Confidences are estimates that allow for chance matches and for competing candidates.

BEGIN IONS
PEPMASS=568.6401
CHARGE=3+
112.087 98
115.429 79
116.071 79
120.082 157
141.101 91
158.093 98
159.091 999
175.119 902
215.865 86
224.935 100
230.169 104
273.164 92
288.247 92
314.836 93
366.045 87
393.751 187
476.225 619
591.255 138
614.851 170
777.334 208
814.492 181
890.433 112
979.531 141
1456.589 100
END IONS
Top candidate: (+229.16)-RLSVEIWDWDR
How sure: 0.99
Modifications: a TMT 6/10/11-plex tag on the N-terminus
Formula: C75[13C]4H119N20[15N]O21
Calculated monoisotopic mass: 1702.8994 Da
Intensity explained: 70%
Bonds covered: 5 of 10
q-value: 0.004
Organism: Homo sapiens
Precursor neutral mass: 1702.898 Da
Ions assigned: 112.09: immonium R-NH3; 158.09: y1-NH3+; 159.09: immonium W; 175.12: y1+; 230.17: intact tag; 476.23: y3+; 591.26: y4+; 614.85: b8++; 777.33: y5+; 814.49: b5+

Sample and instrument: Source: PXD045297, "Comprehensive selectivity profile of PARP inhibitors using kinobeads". The origin of the sample is Homo sapiens. Sample details: material: lysate mix of HEK293, K-562, HepG2 cells and placenta; method: kinobeads pull-down, TMT labelled. Proteolytic enzyme: trypsin.